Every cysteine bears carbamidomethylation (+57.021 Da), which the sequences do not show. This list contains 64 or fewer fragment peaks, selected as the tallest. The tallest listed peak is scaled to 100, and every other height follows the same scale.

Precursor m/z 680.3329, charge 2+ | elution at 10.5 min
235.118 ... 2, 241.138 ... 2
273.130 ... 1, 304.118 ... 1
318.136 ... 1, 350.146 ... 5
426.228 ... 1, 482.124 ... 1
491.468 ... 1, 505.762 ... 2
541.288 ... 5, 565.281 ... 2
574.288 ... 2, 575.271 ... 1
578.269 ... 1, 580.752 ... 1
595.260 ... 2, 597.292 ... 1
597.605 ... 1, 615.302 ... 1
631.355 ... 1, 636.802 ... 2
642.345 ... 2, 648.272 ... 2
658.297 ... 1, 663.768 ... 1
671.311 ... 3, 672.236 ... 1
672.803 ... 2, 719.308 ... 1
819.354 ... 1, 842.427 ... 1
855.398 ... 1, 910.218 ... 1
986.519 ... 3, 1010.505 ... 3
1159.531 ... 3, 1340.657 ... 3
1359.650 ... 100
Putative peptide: PDHPAAETPPAEK, probability 0.70
Measured neutral mass: 1358.651 Da
Fragment matches:
m/z 350.146: b3
m/z 426.228: y4-18
m/z 505.762: y10^2
m/z 541.288: y5
m/z 565.281: y11-18^2
m/z 574.288: y11^2
m/z 642.345: y6
m/z 819.354: b8
m/z 842.427: y8
m/z 1010.505: y10
m/z 1359.650: precursor

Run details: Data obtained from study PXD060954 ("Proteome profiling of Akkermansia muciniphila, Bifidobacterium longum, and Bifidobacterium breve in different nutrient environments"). The sample was taken from Akkermansia muciniphila ATCC BAA-835. Peptides were generated by digestion with trypsin. MS used: timsTOF Pro.